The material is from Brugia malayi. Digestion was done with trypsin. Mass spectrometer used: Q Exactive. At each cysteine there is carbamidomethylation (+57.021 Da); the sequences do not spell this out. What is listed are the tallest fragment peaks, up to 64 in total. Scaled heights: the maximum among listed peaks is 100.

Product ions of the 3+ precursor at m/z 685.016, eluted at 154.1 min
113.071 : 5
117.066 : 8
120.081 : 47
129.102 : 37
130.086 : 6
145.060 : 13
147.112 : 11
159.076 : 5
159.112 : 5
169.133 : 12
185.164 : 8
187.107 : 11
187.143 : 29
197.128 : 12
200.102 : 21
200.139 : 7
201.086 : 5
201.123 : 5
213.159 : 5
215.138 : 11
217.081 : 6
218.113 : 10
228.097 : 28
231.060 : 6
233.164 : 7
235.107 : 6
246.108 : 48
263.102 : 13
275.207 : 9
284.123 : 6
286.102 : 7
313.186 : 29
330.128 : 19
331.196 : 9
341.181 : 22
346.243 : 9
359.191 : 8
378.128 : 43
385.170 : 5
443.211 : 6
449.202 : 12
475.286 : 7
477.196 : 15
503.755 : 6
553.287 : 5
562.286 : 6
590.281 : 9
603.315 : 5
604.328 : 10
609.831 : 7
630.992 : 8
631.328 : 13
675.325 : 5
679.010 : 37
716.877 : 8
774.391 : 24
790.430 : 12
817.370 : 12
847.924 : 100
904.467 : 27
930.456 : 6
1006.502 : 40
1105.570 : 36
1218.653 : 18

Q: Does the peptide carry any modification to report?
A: Negative.

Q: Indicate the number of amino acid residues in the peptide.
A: 19 residues.

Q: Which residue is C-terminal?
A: K (lysine).

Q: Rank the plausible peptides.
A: SGTIFDDVIVTDSVEEAKK (99%)

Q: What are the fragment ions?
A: [(147.112, "y1"), (275.207, "y2"), (346.243, "y3"), (475.286, "y4"), (604.328, "y5"), (790.430, "y7"), (1006.502, "y9"), (503.755, "y9 2+"), (1105.570, "y10"), (553.287, "y10 2+"), (1218.653, "y11"), (609.831, "y11 2+"), (716.877, "y13 2+"), (774.391, "y14 2+"), (847.924, "y15 2+"), (904.467, "y16 2+"), (603.315, "y16 3+"), (145.060, "b2"), (246.108, "b3"), (359.191, "b4"), (129.102, "y1-H2O"), (130.086, "y1-NH3"), (228.097, "b3-H2O"), (341.181, "b4-H2O"), (817.370, "b8-H2O"), (930.456, "b9-H2O"), (117.066, "a2"), (218.113, "a3"), (331.196, "a4"), (679.010, "p-H2O 3+"), (159.076, "GT internal"), (159.112, "SV-CO internal"), (185.164, "VI-CO internal"), (187.107, "SV internal"), (187.143, "TI-CO internal"), (197.128, "TI-H2O internal"), (200.139, "AK internal"), (201.086, "EA internal"), (201.123, "VT internal"), (213.159, "VI internal"), (215.138, "TI internal"), (217.081, "TD internal"), (231.060, "DD internal"), (235.107, "FD-CO internal"), (263.102, "FD internal"), (330.128, "DDV internal"), (378.128, "FDD internal"), (443.211, "DDVI internal"), (477.196, "FDDV internal"), (120.081, "immonium F")]